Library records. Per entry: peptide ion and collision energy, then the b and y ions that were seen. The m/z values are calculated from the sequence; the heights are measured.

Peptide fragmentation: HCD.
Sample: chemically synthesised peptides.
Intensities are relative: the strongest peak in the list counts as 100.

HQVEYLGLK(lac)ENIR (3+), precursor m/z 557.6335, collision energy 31
175.1190:77 [y1]
247.6215:1 [b4²⁺]
266.1248:30 [b2]
288.2030:16 [y2]
365.1932:20 [b3]
366.2060:29 [y5²⁺]
402.2459:38 [y3]
422.7480:5 [y6²⁺]
470.7480:1 [b8²⁺]
494.2358:46 [b4]
531.2885:74 [y4]
657.2991:79 [b5]
731.4046:100 [y5]
767.4172:5 [y12²⁺]
770.3832:19 [b6]
827.4046:33 [b7]
844.4887:14 [y6]
901.5101:88 [y7]
940.4887:13 [b8]
1014.5942:1 [y8]
1140.6047:2 [b9]
1177.6576:1 [y9]

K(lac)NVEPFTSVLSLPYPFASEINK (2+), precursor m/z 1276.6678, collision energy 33
147.1128:3 [y1]
261.1557:13 [y2]
315.1663:70 [b2]
374.2398:7 [y3]
414.2347:60 [b3]
503.2824:7 [y4]
543.2773:21 [b4]
590.3144:21 [y5]
640.3301:1 [b5]
661.3515:14 [y6]
787.3985:3 [b6]
808.4199:3 [y7]
888.4462:10 [b7]
905.4727:79 [y8]
975.4782:3 [b8]
1068.5360:8 [y9]
1074.5466:3 [b9]
1165.5887:100 [y10]
1278.6729:19 [y11]
1365.7048:20 [y12]
1478.7889:15 [y13]
1577.8574:6 [y14]
1664.8894:5 [y15]
1765.9371:3 [y16]

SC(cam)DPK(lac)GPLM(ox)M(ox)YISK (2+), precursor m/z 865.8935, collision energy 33
147.1128:20 [y1]
234.1448:56 [y2]
347.2289:17 [y3]
507.7536:3 [y8²⁺]
510.2922:14 [y4]
536.2643:3 [y9²⁺]
636.3223:10 [y10²⁺]
657.3276:15 [y5]
684.8488:74 [y11²⁺]
717.2872:17 [b6]
742.3622:2 [y12²⁺]
804.3630:13 [y6]
917.4471:3 [y7]
1014.4999:36 [y8]
1071.5214:100 [y9]
1271.6375:14 [y10]
1368.6902:31 [y11]
1483.7172:6 [y12]

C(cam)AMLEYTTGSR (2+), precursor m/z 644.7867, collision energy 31
175.1190:100 [y1]
232.0750:62 [b2]
262.1510:16 [y2]
319.1725:1 [y3]
363.1155:58 [b3]
420.2201:11 [y4]
521.2678:28 [y5]
684.3311:53 [y6]
813.3737:41 [y7]
926.4578:45 [y8]
1057.4983:36 [y9]
1128.5354:4 [y10]

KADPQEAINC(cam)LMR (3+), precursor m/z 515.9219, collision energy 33
175.1190:24 [y1]
200.1394:2 [b2]
270.6425:6 [b5²⁺]
290.1407:2 [y4²⁺]
306.1594:17 [y2]
315.1663:26 [b3]
335.1638:9 [b6²⁺]
347.1622:1 [y5²⁺]
370.6823:2 [b7²⁺]
412.2191:5 [b4]
419.2435:17 [y3]
427.2243:1 [b8²⁺]
540.2776:27 [b5]
564.2611:1 [b10²⁺]
579.2742:30 [y4]
669.3203:45 [b6]
693.3171:100 [y5]
740.3574:47 [b7]
806.4011:34 [y6]
853.4414:7 [b8]
877.4382:14 [y7]
967.4843:2 [b9]
1006.4808:8 [y8]
1134.5394:1 [y9]

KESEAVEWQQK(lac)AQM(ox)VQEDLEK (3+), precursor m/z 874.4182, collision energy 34
147.1128:100 [y1]
258.1448:60 [b2]
276.1554:36 [y2]
387.1874:28 [b7²⁺]
545.2566:43 [b5]
633.3090:42 [y5]
644.3250:29 [b6]
761.3676:78 [y6]
773.3676:68 [b7]
860.4360:40 [y7]
1007.4714:30 [y8]
1087.5055:27 [b9]
1206.5671:41 [y10]
1215.5641:34 [b10]

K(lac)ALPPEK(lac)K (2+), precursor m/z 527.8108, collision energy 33
147.1128:6 [y1]
272.1605:39 [b2]
335.6921:6 [y5²⁺]
347.2289:9 [y2]
385.2445:40 [b3]
392.2342:1 [y6²⁺]
476.2715:1 [y3]
482.2973:1 [b4]
573.3243:17 [y4]
670.3770:100 [y5]
708.3926:1 [b6]
783.4611:21 [y6]
854.4982:5 [y7]
908.5088:1 [b7]

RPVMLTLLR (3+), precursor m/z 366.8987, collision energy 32
144.6051:1 [y2²⁺]
175.1190:26 [y1]
201.1472:1 [y3²⁺]
242.6387:1 [b4²⁺]
251.6710:2 [y4²⁺]
254.1611:24 [b2]
288.2030:48 [y2]
349.7045:6 [b6²⁺]
353.2296:99 [b3]
373.7333:1 [y6²⁺]
401.2871:49 [y3]
462.7886:1 [b8²⁺]
484.2701:97 [b4]
502.3347:100 [y4]
597.3541:29 [b5]
615.4188:35 [y5]
698.4018:8 [b6]
746.4593:1 [y6]
811.4858:1 [b7]

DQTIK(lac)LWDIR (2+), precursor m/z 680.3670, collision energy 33
175.1190:43 [y1]
244.0928:47 [b2]
288.2030:100 [y2]
345.1405:22 [b3]
403.2299:17 [y3]
589.3093:31 [y4]
702.3933:53 [y5]
902.5094:99 [y6]
1015.5935:38 [y7]
1116.6411:60 [y8]

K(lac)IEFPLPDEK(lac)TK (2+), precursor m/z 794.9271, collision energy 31
147.1128:10 [y1]
248.1605:3 [y2]
314.2074:61 [b2]
395.2031:2 [y6²⁺]
443.2500:41 [b3]
448.2766:8 [y3]
500.2715:5 [y8²⁺]
573.8057:2 [y9²⁺]
577.3192:10 [y4]
590.3184:5 [b4]
692.3461:5 [y5]
721.8743:1 [b11²⁺]
789.3989:54 [y6]
902.4829:6 [y7]
999.5357:58 [y8]
1012.5350:1 [b8]
1141.5775:1 [b9]
1146.6041:100 [y9]
1275.6467:16 [y10]
1341.6936:1 [b10]
1388.7307:4 [y11]

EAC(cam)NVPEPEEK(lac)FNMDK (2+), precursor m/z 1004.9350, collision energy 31
147.1128:13 [y1]
201.0870:8 [b2]
262.1397:10 [y2]
393.1802:6 [y3]
507.2231:12 [y4]
654.2916:11 [y5]
718.3241:7 [y11²⁺]
767.8583:17 [y12²⁺]
800.3243:2 [b7]
854.4077:6 [y6]
931.8822:1 [b15²⁺]
983.4503:4 [y7]
1026.4197:7 [b9]
1112.4928:2 [y8]
1209.5457:46 [y9]
1338.5883:9 [y10]
1355.5784:5 [b11]
1435.6410:100 [y11]
1534.7094:8 [y12]

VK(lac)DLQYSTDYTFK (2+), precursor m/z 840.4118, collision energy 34
147.1128:35 [y1]
294.1812:31 [y2]
300.1918:52 [b2]
395.2289:27 [y3]
415.2187:100 [b3]
528.3028:9 [b4]
558.2922:28 [y4]
673.3192:11 [y5]
774.3668:23 [y6]
861.3989:46 [y7]
1024.4622:66 [y8]
1152.5208:26 [y9]
1265.6049:22 [y10]
1380.6318:50 [y11]

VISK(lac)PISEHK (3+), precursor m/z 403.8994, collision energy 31
147.1128:75 [y1]
213.1598:16 [b2]
250.6576:1 [b4²⁺]
284.1717:19 [y2]
299.1840:1 [b5²⁺]
355.6952:10 [y6²⁺]
455.7533:6 [y7²⁺]
499.2693:13 [y8²⁺]
500.2463:22 [y4]
500.3079:1 [b4]
532.2928:12 [b9²⁺]
555.8113:4 [y9²⁺]
597.3607:1 [b5]
613.3304:4 [y5]
710.3832:100 [y6]
910.4993:3 [y7]
997.5313:1 [y8]

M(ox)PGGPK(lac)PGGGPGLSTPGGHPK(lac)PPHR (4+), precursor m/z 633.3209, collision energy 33
175.1190:26 [y1]
245.0954:7 [b2]
253.6453:2 [y4²⁺]
302.1169:3 [b3]
312.1779:1 [y2]
328.6573:10 [b6²⁺]
359.1384:10 [b4]
377.1836:5 [b7²⁺]
384.5405:3 [y10³⁺]
402.2298:21 [y6²⁺]
405.6944:7 [b8²⁺]
434.2051:7 [b9²⁺]
456.1911:2 [b5]
462.7158:6 [b10²⁺]
470.7592:6 [y7²⁺]
499.2700:3 [y8²⁺]
506.2834:55 [y4]
511.2422:9 [b11²⁺]
527.7807:5 [y9²⁺]
536.2864:19 [y15³⁺]
539.7529:6 [b12²⁺]
574.3008:1 [y17³⁺]
576.3071:91 [y10²⁺]
593.3079:7 [y18³⁺]
625.6589:15 [y19³⁺]
626.8309:26 [y11²⁺]
656.3073:41 [b6]
670.3469:42 [y12²⁺]
706.3995:5 [y5]
726.8890:16 [y13²⁺]
755.3997:30 [y14²⁺]
803.4523:100 [y6]
803.9261:23 [y15²⁺]
810.3815:4 [b8]
832.4368:7 [y16²⁺]
860.9475:7 [y17²⁺]
867.4029:9 [b9]
889.4583:9 [y18²⁺]
924.4244:33 [b10]
937.9846:11 [y19²⁺]
940.5112:6 [y7]
997.5326:2 [y8]
1054.5541:6 [y9]
1078.4987:15 [b12]
1151.6068:39 [y10]
1252.6545:4 [y11]
1339.6865:7 [y12]